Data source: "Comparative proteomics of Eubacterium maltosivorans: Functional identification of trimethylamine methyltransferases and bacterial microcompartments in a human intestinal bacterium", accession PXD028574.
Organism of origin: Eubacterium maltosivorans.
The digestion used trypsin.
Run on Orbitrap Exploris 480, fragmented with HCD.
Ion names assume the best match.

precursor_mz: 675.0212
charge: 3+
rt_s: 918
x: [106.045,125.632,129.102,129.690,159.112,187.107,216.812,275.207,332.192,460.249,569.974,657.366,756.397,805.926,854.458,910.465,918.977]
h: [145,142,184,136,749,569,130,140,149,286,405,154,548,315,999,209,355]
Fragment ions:
ion	m/z
y2	275.207
y12++	756.397
y13++	805.926
y14++	854.458
y14+++	569.974
y15++	918.977
b2	187.107
y1-H2O	129.102
y15-NH3++	910.465
a2	159.112
Best hit: SVEPVYIRPSYAEEQKK (probable, 90%)
Chemical formula: C91H143N23O29 | Precursor error: -0.2 ppm | Explained intensity: 80% | Bond coverage: 5 of 16 | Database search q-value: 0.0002 | Protein: tRNA (Adenosine(37)-N6)-threonylcarbamoyltransferase complex dimerization subunit type 1 TsaB (tsaB, A0A4P9CBY7) | Residues the ladder does not order: S1-V2, Y6-Q15